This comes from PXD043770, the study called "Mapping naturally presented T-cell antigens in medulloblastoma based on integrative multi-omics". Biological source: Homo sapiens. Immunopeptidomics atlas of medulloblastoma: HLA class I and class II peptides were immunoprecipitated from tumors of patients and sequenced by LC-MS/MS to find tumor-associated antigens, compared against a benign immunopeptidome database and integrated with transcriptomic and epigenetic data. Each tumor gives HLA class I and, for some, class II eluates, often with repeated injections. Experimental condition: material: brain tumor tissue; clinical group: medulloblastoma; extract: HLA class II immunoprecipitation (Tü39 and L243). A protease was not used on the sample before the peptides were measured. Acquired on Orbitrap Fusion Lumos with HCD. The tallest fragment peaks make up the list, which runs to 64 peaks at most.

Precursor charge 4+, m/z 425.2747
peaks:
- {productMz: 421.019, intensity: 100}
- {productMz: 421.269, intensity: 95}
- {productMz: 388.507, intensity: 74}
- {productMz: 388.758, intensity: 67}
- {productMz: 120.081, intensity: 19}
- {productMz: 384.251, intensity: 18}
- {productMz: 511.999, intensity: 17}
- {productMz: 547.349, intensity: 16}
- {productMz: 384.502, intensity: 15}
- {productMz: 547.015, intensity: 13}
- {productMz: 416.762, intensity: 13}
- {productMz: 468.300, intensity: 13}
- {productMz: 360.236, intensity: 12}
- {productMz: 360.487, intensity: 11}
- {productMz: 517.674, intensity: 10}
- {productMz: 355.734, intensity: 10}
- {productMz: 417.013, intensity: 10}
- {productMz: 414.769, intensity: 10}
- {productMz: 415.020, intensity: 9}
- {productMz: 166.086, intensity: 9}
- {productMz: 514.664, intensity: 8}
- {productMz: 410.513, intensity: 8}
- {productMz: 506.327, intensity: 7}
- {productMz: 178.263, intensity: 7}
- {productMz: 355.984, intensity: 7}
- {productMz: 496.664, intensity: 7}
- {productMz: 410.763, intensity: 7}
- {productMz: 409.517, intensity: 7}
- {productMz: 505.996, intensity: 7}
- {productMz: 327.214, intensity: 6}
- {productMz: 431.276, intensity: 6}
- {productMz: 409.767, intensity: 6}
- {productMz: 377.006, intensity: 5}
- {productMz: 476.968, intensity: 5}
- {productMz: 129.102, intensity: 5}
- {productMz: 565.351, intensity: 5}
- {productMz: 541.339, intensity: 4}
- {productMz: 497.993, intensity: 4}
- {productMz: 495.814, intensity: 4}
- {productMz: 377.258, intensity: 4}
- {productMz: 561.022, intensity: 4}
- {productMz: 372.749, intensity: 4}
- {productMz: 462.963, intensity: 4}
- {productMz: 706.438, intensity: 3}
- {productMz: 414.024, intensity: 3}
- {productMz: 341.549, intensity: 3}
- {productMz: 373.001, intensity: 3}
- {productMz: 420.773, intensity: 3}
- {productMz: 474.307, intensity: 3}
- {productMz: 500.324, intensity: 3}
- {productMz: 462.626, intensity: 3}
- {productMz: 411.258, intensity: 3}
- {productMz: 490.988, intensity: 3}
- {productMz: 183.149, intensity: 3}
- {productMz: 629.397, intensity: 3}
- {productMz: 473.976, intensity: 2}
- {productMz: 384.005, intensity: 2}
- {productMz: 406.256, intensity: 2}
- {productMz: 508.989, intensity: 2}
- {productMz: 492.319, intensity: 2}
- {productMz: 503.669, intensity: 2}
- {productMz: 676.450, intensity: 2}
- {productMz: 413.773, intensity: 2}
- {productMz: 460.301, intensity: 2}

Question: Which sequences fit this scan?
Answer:
  RLGPKRASRIRKLF [99%]

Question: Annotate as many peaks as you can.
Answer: y1 +F 166.086, y5 676.450, y7++ +SR 460.301, y8++ +A 495.814, y12+++ 476.968, y13+++ +L 514.664, b3 +RLG 327.214, b9+++ 341.549, b11+++ +IR 431.276, b12+++ +K 473.976, y9-NH3++ 565.351, y10-NH3++ 629.397, y12-NH3++ 706.438, b4-H2O 406.256, p-H2O++++ 420.773, p-NH3++++ 421.019, immonium F 120.081, p-NH3++++ isotope 421.269, b12+++ isotope 474.307